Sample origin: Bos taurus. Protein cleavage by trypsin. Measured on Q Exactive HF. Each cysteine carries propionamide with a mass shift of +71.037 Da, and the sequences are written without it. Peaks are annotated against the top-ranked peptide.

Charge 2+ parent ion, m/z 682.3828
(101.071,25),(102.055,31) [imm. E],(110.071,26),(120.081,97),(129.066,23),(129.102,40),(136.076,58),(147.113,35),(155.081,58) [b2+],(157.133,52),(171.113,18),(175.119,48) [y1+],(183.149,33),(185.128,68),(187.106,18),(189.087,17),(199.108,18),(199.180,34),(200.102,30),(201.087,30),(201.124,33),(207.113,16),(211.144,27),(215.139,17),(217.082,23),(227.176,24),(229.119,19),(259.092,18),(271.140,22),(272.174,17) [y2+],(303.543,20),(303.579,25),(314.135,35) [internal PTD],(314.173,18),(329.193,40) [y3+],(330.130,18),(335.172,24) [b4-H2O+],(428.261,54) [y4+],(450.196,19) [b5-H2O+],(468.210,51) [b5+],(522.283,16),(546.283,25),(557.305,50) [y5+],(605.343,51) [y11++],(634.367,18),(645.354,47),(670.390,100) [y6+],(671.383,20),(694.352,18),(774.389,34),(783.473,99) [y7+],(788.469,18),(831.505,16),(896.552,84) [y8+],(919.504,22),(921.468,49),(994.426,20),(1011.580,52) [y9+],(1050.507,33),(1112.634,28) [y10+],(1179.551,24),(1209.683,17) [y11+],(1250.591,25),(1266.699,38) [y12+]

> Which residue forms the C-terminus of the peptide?
R (arginine).

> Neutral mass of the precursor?
Subtract 1.00728 from the m/z and multiply the result by 2: 1362.751 Da.

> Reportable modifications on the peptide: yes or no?
No modifications to list.

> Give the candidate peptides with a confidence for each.
PGPTDLLLEVGPR (confident)

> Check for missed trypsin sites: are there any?
None present.